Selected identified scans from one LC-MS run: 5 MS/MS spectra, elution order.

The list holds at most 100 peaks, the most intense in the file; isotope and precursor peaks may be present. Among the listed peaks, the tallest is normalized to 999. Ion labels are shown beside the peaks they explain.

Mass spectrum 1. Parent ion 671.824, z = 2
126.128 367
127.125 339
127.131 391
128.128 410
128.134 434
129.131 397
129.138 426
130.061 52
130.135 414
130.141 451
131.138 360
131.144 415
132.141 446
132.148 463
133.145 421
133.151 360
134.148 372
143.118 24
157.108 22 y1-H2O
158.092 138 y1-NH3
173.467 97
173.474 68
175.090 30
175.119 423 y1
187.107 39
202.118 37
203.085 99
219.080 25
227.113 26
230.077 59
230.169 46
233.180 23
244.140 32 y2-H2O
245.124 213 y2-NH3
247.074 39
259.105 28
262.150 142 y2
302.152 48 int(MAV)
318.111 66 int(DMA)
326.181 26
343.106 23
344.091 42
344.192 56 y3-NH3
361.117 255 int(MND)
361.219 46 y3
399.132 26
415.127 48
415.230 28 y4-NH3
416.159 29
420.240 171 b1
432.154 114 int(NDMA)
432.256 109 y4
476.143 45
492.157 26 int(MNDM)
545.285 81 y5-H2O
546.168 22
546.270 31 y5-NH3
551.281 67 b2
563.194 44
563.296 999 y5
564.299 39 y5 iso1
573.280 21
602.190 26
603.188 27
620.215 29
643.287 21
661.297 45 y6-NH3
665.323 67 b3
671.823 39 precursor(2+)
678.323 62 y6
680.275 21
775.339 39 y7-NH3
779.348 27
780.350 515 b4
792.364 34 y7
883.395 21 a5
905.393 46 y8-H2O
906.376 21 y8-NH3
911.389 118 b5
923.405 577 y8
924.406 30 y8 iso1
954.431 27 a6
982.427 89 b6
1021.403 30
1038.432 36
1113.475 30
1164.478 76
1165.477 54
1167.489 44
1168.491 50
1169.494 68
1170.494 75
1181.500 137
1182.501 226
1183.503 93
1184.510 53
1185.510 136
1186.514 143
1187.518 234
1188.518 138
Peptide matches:
  (itraq8)-DMNDMAVSR (0.99)
Intensity explained: 34% | Organism: Saccharomyces cerevisiae

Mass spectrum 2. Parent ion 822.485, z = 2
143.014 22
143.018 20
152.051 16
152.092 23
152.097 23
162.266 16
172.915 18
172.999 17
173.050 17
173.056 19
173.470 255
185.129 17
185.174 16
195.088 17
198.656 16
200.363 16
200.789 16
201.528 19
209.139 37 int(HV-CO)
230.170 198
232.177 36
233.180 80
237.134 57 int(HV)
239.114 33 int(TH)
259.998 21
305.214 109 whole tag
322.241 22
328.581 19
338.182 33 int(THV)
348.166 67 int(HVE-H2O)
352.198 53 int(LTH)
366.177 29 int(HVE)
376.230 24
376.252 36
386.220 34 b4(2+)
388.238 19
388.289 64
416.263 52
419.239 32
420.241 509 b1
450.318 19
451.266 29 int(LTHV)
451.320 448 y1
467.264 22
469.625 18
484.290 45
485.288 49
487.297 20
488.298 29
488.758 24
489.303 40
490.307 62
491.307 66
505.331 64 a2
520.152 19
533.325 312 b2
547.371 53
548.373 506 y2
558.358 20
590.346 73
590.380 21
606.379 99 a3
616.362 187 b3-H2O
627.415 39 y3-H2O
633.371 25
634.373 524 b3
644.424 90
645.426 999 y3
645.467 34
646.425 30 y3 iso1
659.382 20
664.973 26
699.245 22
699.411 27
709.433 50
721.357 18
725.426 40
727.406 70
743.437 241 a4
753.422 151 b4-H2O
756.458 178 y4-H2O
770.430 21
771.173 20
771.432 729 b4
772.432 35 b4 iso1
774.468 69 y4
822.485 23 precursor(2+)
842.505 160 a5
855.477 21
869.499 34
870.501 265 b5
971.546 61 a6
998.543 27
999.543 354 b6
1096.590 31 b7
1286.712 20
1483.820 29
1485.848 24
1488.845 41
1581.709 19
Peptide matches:
  (itraq8)-DLTHVEPPK(itraq8) (0.99)
Intensity explained: 73% | Organism: Saccharomyces cerevisiae

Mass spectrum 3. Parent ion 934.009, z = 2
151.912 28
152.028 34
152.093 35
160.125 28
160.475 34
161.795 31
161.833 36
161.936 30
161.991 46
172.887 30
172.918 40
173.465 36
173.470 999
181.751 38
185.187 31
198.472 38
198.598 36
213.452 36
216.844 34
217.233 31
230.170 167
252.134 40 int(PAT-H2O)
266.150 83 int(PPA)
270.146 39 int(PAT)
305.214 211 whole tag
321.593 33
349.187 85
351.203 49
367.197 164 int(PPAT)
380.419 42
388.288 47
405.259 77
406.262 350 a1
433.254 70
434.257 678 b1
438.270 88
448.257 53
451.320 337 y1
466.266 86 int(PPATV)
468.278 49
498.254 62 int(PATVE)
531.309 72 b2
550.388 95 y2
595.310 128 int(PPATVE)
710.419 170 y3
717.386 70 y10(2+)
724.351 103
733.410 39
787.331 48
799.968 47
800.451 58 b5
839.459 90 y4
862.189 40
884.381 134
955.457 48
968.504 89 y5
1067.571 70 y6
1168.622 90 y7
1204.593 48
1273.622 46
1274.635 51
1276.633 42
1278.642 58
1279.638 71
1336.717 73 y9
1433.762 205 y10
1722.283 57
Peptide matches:
  (itraq8)-EPPATVEEC(cam)VK(itraq8) (0.99)
Intensity explained: 50% | Organism: Saccharomyces cerevisiae

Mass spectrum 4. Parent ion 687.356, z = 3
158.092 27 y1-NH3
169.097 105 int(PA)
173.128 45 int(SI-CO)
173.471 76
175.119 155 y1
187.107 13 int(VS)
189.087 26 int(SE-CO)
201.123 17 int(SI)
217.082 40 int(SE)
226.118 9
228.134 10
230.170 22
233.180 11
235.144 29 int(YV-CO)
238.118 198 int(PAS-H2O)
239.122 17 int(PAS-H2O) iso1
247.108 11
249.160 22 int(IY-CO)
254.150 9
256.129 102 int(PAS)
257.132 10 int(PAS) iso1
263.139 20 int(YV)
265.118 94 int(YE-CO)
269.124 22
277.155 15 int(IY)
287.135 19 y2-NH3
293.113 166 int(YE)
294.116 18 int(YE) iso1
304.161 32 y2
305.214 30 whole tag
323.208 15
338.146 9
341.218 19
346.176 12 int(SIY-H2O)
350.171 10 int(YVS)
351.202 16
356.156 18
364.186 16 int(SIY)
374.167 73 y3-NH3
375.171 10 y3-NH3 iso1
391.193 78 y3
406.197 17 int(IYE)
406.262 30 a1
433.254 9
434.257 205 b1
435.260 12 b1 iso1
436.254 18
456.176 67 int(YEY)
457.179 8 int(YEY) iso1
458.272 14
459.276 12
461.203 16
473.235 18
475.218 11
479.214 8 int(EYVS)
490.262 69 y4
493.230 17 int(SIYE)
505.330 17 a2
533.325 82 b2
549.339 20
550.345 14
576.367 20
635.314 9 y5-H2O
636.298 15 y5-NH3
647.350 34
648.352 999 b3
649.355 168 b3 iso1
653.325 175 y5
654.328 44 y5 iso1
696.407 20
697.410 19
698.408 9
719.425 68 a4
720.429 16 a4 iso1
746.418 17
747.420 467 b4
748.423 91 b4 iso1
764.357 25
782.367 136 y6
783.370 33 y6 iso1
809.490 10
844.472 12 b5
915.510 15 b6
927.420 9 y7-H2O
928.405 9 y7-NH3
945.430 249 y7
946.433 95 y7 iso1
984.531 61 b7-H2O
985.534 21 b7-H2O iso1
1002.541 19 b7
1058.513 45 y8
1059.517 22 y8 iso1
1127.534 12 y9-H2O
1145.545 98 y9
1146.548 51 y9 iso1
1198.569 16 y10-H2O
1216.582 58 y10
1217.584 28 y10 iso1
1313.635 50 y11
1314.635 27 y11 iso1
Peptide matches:
  (itraq8)-EVDVPASIYEYVSER (0.99)
Intensity explained: 90% | Organism: Saccharomyces cerevisiae

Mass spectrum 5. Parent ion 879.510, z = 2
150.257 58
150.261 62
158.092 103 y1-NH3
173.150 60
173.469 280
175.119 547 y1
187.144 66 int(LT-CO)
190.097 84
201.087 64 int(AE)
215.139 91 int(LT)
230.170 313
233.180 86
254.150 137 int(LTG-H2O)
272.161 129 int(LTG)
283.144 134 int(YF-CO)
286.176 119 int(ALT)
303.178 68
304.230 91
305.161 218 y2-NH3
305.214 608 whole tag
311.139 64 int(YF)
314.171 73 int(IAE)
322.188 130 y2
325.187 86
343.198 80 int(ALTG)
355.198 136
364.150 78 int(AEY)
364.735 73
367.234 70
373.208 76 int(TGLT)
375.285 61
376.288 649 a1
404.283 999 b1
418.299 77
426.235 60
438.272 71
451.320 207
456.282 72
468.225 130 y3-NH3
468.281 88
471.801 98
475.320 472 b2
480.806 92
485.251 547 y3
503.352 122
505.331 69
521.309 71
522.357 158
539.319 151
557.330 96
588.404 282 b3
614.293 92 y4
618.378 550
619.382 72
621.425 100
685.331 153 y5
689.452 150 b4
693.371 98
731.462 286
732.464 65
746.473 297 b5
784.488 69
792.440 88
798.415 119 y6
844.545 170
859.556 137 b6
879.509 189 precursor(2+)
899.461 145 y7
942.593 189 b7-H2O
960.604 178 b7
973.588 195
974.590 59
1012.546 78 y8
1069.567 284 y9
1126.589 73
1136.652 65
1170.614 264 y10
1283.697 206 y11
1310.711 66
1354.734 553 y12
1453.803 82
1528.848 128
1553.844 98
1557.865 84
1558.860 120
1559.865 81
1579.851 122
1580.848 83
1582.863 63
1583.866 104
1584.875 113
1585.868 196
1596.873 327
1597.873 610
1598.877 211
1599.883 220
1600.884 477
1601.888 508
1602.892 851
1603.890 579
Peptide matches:
  (itraq8)-VALTGLTIAEYFR (0.99)
Intensity explained: 47% | Organism: Saccharomyces cerevisiae

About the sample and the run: The sample under study is from Saccharomyces cerevisiae. The study presents a quality control platform for isobaric-tag (TMTpro) quantification built on a Triple Knock-Out yeast digest standard, in which knockout channels reveal ratio compression from ion interference. Labelled standard digests are acquired with different acquisition methods to compare interference and instrument performance. Digestion protease: trypsin. Fragmentation by HCD.